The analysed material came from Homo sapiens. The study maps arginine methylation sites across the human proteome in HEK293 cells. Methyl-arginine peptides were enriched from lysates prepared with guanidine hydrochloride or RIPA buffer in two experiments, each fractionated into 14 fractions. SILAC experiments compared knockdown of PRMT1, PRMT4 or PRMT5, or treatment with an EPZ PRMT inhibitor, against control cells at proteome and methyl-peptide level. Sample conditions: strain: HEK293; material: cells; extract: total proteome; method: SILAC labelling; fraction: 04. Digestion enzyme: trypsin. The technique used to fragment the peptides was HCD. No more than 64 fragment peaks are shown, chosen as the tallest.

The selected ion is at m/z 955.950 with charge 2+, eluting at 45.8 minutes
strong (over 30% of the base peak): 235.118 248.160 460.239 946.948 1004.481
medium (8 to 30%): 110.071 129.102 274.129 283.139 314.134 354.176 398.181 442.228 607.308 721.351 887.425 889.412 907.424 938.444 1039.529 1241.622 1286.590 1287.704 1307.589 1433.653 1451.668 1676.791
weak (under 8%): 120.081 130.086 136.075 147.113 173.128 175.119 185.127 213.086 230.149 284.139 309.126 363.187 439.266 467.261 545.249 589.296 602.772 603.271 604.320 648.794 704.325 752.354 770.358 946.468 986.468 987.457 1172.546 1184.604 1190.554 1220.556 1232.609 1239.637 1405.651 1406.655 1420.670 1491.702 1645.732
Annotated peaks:
* 110.071 = imm. H
* 120.081 = imm. F
* 129.102 = y1-H2O
* 130.086 = y1-NH3
* 147.113 = y1
* 185.127 = AL internal
* 213.086 = PD internal
* 230.149 = y2-H2O
* 235.118 = b2
* 248.160 = y2
* 274.129 = b3-H2O
* 283.139 = PGQ internal
* 284.139 = PW internal
* 314.134 = SEP internal
* 354.176 = PGQA internal
* 363.187 = y3
* 398.181 = PWN internal
* 442.228 = y4-H2O
* 460.239 = y4
* 467.261 = PGQAL internal
* 545.249 = PWNF internal
* 589.296 = y5-H2O
* 604.320 = b6
* 607.308 = y5
* 704.325 = y6-NH3
* 721.351 = y6
* 887.425 = y16²⁺
* 889.412 = b9-H2O
* 907.424 = b9
* 946.948 = p-H2O²⁺
* 986.468 = b10-H2O
* 987.457 = b10-NH3
* 1004.481 = b10
* 1172.546 = b11-H2O
* 1190.554 = b11
* 1220.556 = y10
* 1286.590 = b12-H2O
* 1307.589 = y11
* 1420.670 = y12
* 1433.653 = b13-H2O
* 1451.668 = b13
* 1491.702 = y13
* 1645.732 = b15-H2O
* 1676.791 = y15
Proposed sequence: HPGQALSSEPWNFPDTK - 0.99
Molecular formula: C86H123N23O27
Calculated monoisotopic mass: 1909.8959 Da
Share of listed intensity explained: 84%
Protein match: Trimethylguanosine synthase (TGS1, Q96RS0)
Precursor neutral mass: 1909.885 Da
Residues whose order the peaks leave open: G3-Q4, S8-E9